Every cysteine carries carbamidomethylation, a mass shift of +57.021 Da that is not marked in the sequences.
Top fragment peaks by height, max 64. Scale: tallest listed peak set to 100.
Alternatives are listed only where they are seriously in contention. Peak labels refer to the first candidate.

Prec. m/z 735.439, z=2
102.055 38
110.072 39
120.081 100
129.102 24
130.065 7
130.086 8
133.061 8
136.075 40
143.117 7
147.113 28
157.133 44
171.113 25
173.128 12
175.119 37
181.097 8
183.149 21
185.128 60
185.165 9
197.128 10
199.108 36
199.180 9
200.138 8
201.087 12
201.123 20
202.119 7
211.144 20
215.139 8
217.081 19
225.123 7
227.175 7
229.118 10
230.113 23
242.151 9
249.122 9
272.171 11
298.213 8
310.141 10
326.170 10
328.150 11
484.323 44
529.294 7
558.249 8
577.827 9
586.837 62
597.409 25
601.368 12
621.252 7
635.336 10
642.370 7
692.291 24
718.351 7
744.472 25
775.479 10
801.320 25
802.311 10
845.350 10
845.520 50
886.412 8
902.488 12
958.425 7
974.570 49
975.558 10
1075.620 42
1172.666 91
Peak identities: 175.119 [y1 +R], 484.323 [y4 +PVI], 597.409 [y5 +I], 744.472 [y6 +F], 845.520 [y7 +T], 974.570 [y8 +E], 1075.620 [y9 +T], 1172.666 [y10 +P], 586.837 [y10²⁺], 185.128 [b2 +AL], 298.213 [b3 +L], 577.827 [y10-H2O²⁺], 157.133 [a2], 171.113 [int PT-CO], 181.097 [int PT-H2O], 183.149 [int LP-CO], 197.128 [int PV], 199.108 [int PT], 199.180 [int LL-CO], 211.144 [int LP], 227.175 [int LL], 249.122 [int TF], 310.141 [int PTE-H2O], 328.150 [int PTE], 102.055 [immonium E], 120.081 [immonium F]
Peptide call: ALLPTETFIPVIR (confidence 99%)
Modifications: none; Elemental formula: C70H116N16O18; Matched intensity: 63%; Backbone bonds with an ion: 9 of 12; Organism: Homo sapiens; Observed mass: 1468.863 Da

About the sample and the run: Species sampled: Homo sapiens. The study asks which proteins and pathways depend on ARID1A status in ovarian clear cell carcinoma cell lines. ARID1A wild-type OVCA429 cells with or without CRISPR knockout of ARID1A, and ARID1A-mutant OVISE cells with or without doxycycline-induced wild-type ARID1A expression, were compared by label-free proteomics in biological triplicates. Recorded for this sample: material: cultured cells; medium: RPMI 1640 with 10% fetal calf serum. The data were collected using HCD fragmentation.